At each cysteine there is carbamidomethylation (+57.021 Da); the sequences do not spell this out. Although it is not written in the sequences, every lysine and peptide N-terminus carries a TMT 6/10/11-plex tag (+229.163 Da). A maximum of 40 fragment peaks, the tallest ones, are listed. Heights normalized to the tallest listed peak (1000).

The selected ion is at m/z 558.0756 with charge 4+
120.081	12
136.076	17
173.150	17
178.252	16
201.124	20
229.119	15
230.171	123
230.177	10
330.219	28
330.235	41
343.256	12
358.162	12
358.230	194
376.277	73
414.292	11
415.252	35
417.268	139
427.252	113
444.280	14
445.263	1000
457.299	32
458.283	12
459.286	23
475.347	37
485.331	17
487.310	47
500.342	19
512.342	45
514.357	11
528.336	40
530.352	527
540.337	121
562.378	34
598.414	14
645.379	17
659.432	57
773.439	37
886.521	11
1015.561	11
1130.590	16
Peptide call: TNLSQLEDIDLVPSVK
How sure: confident
Molecular formula: C93[13C]8H171N21[15N]2O32; Monoisotopic mass: 2228.2670 Da; Error: +2.8 ppm; Intensity explained: 79%; Bond coverage: 10 of 15; From protein: Ferredoxin (Dhaf_3310, B8G2H8); Protein's organism: Desulfitobacterium hafniense; Observed mass: 2228.273 Da
Assignments: 201.124 LS internal; 229.119 DI internal; 230.171 intact tag; 330.219 y(4)^2; 358.162 LED internal; 376.277 y(1); 417.268 a(2); 427.252 b(2)-H2O; 445.263 b(2); 475.347 y(2); 530.352 a(3); 540.337 b(3)-H2O; 562.378 y(3); 645.379 b(4); 659.432 y(4); 773.439 b(5); 886.521 b(6); 1015.561 b(7); 1130.590 b(8)

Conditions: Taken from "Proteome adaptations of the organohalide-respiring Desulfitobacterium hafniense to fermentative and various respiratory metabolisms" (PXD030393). The sample material stems from Desulfitobacterium hafniense DCB-2. Sample conditions: strain: DCB-2; material: cells; extract: OFF-Gel peptide fraction; fraction: 01. Enzyme used for proteolysis: trypsin. MS2 spectra: HCD, acquired on Orbitrap Fusion Lumos.